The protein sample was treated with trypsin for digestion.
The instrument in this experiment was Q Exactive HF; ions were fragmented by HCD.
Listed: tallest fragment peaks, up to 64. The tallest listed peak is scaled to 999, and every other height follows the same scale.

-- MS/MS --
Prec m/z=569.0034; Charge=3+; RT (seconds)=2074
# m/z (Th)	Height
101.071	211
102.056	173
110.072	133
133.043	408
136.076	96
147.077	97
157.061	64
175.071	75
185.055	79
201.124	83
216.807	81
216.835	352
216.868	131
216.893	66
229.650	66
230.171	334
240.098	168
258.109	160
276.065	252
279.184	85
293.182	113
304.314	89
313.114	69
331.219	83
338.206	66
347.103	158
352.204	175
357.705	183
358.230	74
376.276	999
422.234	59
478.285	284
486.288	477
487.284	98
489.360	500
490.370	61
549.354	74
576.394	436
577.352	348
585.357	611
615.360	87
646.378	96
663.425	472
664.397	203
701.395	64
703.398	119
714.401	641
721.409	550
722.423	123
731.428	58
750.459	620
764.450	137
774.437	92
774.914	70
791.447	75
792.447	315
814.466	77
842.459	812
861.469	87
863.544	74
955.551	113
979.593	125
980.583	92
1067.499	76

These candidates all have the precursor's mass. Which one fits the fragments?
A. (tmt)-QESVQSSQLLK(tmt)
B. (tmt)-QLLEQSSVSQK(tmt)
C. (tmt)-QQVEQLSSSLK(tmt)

Which one? C, (tmt)-QQVEQLSSSLK(tmt). Matched b and y ions per candidate: 3 for A, 2 for B and 12 for C.

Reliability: secure
Fragment assignments:
* 101.071 = immonium Q
* 102.056 = immonium E
* 147.077 = internal SS-CO
* 157.061 = internal SS-H2O
* 175.071 = internal SS
* 201.124 = internal LS
* 230.171 = whole tag
* 240.098 = internal EQ-H2O
* 258.109 = internal EQ
* 358.230 = b1
* 376.276 = y1
* 486.288 = b2
* 489.360 = y2
* 576.394 = y3
* 585.357 = b3
* 663.425 = y4
* 714.401 = b4
* 750.459 = y5
* 814.466 = a5
* 842.459 = b5
* 863.544 = y6
* 955.551 = b6